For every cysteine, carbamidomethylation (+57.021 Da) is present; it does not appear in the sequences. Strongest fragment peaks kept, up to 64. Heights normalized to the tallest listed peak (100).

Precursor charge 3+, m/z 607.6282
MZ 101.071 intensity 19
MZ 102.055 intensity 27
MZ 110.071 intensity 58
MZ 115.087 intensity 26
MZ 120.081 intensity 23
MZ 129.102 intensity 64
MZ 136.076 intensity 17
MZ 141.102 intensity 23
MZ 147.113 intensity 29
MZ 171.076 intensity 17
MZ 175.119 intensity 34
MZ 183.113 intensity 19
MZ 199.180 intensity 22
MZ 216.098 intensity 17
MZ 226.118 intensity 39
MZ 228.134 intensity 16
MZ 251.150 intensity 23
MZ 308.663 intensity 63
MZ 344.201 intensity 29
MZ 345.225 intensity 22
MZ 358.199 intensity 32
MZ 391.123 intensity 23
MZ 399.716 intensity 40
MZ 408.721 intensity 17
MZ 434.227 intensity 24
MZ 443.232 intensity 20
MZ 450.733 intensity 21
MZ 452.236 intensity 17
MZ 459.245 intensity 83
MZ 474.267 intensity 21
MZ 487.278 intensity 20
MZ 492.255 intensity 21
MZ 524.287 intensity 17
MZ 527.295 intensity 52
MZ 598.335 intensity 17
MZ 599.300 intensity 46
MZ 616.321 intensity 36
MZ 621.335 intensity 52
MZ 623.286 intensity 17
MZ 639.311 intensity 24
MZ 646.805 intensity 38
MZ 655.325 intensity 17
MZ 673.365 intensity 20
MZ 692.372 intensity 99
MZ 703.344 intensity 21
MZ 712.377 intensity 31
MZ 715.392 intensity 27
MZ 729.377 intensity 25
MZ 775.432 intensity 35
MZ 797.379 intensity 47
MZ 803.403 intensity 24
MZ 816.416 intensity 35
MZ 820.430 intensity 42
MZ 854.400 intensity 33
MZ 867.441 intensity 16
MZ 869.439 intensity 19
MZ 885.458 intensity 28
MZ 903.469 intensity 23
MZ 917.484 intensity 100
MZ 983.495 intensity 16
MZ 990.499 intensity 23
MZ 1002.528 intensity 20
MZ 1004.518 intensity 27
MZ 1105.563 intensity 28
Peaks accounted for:
ion	m/z
y1+ +R	175.119
y4+ +YVS	524.287
y5+ +D	639.311
y10++	646.805
y11++ +I	703.344
y13++ +GM	797.379
y14++ +N	854.400
b2+ +LN	228.134
imm. H	110.071
imm. Y	136.076
Top candidate: LNGMIHDCLKDYVSR (almost certain)
Calculated mass: 1819.8709 Da; Intensity explained: 15%; Bonds covered: 7 of 14; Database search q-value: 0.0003; Measured neutral mass: 1819.863 Da; Order not fixed by the main ion series: G3-M4, H6-K10, Y12-S14
Probable second peptide in the scan: HLVHEVTSPQAFEGLR [z=3] - b2+ 251.150, y3+ 345.225, y4+ 474.267, b4+ 487.278, b5+ 616.321, y5+ 621.335, y6+ 692.372, b6+ 715.392, y7+ 820.430, b8+ 903.469, y8+ 917.484, y9+ 1004.518, y10+ 1105.563

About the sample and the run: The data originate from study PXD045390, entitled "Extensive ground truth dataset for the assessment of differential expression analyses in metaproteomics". Digestion protease: trypsin. Spectra from Orbitrap Exploris 480, fragmentation method HCD.